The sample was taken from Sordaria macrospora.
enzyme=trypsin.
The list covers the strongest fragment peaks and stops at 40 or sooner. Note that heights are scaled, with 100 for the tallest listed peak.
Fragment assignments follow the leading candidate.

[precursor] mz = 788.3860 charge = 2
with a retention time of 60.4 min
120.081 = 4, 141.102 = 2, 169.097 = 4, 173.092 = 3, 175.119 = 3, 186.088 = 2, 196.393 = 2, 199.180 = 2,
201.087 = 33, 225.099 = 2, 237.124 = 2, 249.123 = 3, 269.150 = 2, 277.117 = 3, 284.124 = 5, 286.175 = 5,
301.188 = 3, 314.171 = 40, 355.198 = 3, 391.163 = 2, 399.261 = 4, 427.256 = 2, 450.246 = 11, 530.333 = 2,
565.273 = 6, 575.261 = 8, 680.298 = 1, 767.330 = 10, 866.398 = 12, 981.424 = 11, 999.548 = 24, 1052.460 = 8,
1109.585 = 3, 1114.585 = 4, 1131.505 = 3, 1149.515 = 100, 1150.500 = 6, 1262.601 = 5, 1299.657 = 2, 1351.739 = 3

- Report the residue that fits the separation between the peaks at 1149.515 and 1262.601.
  The separation is 113.086, consistent with leucine or isoleucine (L/I) at residue mass 113.084.

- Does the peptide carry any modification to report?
  No, there is none to report.

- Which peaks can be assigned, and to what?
  y1+ +R at 175.119, y4+ +AGF at 450.246, y5+ +D at 565.273, y6+ +D at 680.298, y7+ +S at 767.330, y8+ +V at 866.398, y9+ +D at 981.424, y10+ +A at 1052.460, y11+ +P at 1149.515, y11++ at 575.261, y12+ +L at 1262.601, b2+ +AE at 201.087, b3+ +L at 314.171, b4+ +L at 427.256, y11-H2O+ at 1131.505, a2+ at 173.092, a3+ at 286.175, a4+ at 399.261, int(PA-CO) at 141.102, int(PA) at 169.097, int(PAD) at 284.124, int(DAGF) at 391.163, immonium F at 120.081

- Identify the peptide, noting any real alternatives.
  AELLPADVSDDAGFR
Match probability: 0.99

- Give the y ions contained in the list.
  y1, y4, y5, y6, y7, y8, y9, y10, y11 and y12.

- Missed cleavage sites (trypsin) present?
  It has none.

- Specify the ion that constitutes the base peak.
  m/z: 1149.515 | Ion: y11+ | Description: the last 11 residues (PADVSDDAGFR), charge 1+